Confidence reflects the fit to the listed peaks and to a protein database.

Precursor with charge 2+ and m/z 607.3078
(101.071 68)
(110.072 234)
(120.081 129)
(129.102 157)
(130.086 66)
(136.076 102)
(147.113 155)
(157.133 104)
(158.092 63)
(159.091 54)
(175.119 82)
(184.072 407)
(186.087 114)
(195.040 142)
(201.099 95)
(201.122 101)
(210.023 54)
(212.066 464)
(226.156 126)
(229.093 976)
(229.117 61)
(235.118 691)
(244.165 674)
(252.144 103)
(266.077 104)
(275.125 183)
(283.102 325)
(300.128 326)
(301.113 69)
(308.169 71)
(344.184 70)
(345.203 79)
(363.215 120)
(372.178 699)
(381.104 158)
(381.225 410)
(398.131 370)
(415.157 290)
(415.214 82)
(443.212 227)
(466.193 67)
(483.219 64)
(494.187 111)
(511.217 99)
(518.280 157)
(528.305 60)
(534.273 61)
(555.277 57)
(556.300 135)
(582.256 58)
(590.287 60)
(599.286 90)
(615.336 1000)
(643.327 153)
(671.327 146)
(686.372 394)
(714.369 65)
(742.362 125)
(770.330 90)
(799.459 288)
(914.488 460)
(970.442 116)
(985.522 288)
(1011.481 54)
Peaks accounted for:
- y1 +K, 147.113
- y2 +P, 244.165
- y3 +H, 381.225
- y4 +H, 518.280
- y5 +P, 615.336
- y5^2, 308.169
- y6 +A, 686.372
- y7 +L, 799.459
- y8 +D, 914.488
- y9 +A, 985.522
- b2 +NN, 229.093
- b3 +A, 300.128
- b4 +D, 415.157
- b9, 970.442
- y1-18, 129.102
- y1-17, 130.086
- y2-18, 226.156
- y3-18, 363.215
- b2-17, 212.066
- b3-17, 283.102
- b4-17, 398.131
- b5-17, 511.217
- b6-17, 582.256
- a2, 201.099
- int. NA-28, 158.092
- int. NA, 186.087
- int. DL-28, 201.122
- int. DL, 229.117
- int. PH, 235.118
- int. HH, 275.125
- int. NAD, 301.113
- int. PHH, 372.178
- int. APHH, 443.212
- imm H, 110.072
Interpretation: NNADLAPHHPK - firm, 99%
PTMs: none
Theoretical neutral mass: 1212.6000 Da
Precursor mass error: +0.9 ppm
Share of listed intensity explained: 76%
Backbone bonds with an ion: 9 of 10
Specificity: one end was not made by the enzyme
Order taken from the database: none

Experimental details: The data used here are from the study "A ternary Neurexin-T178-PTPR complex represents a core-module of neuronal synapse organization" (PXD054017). Organisms in this study: Mus musculus and Rattus norvegicus. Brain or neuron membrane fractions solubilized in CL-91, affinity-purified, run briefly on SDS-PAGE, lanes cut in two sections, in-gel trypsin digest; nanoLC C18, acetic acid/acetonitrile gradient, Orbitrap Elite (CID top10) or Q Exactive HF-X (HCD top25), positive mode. The sample was digested using trypsin.